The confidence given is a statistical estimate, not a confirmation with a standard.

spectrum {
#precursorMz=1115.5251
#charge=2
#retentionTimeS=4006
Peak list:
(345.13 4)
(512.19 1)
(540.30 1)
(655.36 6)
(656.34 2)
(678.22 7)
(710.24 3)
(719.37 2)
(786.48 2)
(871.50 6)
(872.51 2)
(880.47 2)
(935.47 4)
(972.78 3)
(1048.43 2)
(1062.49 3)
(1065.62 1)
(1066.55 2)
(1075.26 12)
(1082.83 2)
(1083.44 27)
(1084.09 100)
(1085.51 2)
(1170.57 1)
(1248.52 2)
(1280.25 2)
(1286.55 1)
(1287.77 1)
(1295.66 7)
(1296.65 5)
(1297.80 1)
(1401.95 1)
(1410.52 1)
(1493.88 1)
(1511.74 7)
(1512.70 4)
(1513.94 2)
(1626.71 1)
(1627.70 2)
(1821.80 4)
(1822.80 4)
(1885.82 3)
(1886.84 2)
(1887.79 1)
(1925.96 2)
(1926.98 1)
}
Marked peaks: 345.13 = y3 +GIR, 880.47 = y7, 1295.66 = y10 +TQW, 1511.74 = y12 +TD, 719.37 = b4, 935.47 = b6 +TD, 1885.82 = b13, 1048.43 = y8-H2O, 1296.65 = y10 isotope, 1512.70 = y12 isotope, 1886.84 = b13 isotope
Possible sequences: {"[+229.1629]-M[+15.9949]NIDTDTQWSFWDGIR": "good"}
Mods: a TMT 6/10/11-plex tag on the N-terminus and oxidation on M1
Theoretical neutral mass: 2229.0364 Da
Precursor mass error: -0.3 ppm
Matched intensity: 17%
Bonds covered: 4 of 15
Protein match: fructose-bisphosphate aldolase (PECAL_4P05500, A0A8J2X0B5)
Organism: Pelagomonas calceolata
Measured neutral mass: 2229.036 Da
Residues the ladder does not order: M1-D4, T5-D6, T7-W9, S10-D13, G14-R16

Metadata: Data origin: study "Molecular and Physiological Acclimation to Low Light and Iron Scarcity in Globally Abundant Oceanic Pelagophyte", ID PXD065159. Species sampled: Pelagomonas calceolata. Experimental condition: strain: CCMP1756; material: cells; medium: Aquil synthetic seawater; mixed conditions: iron replete, deplete and resupply at high and low light, day and night, plus pooled reference; fraction: 9. Proteins were subjected to digestion with trypsin. Precursors were fragmented using CID; instrument: LTQ Orbitrap Velos. Expect fragment mass errors of up to 0.5 m/z.